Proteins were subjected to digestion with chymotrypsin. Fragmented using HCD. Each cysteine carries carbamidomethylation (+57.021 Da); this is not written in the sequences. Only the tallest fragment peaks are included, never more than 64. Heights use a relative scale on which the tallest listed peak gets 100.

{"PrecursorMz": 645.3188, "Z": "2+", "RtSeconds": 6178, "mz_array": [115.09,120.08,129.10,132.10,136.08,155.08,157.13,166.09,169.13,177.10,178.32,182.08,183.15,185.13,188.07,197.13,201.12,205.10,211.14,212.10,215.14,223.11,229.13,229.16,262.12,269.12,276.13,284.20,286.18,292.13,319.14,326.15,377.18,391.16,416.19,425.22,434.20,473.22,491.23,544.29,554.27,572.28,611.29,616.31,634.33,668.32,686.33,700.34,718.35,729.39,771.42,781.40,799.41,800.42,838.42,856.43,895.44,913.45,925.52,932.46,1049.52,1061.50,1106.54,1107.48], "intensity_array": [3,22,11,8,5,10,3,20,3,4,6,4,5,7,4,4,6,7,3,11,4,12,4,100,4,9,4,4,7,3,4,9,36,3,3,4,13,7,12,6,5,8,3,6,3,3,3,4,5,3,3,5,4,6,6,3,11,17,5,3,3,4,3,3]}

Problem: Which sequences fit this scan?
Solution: FGGPGGVGGLGGPGGF - 0.99

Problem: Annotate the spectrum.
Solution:
- 120.08: F immonium
- 155.08: GP internal
- 166.09: y1+
- 177.10: a2+
- 205.10: b2+
- 212.10: GGP internal
- 223.11: y2+
- 262.12: b3+
- 269.12: GGPG internal
- 377.18: y4+
- 416.19: b5+
- 425.22: PGGVGG internal
- 434.20: y5+
- 473.22: b6+
- 491.23: y6+
- 544.29: a7+
- 554.27: b7-H2O+
- 572.28: b7+
- 611.29: b8-H2O+
- 668.32: b9-H2O+
- 686.33: b9+
- 718.35: y9+
- 771.42: a10+
- 781.40: b10-H2O+
- 799.41: b10+
- 838.42: b11-H2O+
- 856.43: b11+
- 895.44: b12-H2O+
- 913.45: b12+
- 1049.52: b14-H2O+
- 1106.54: b15-H2O+

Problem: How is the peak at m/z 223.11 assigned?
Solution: That's y2+ at m/z 223.11, in other words the last 2 residues (GF), charge 1+.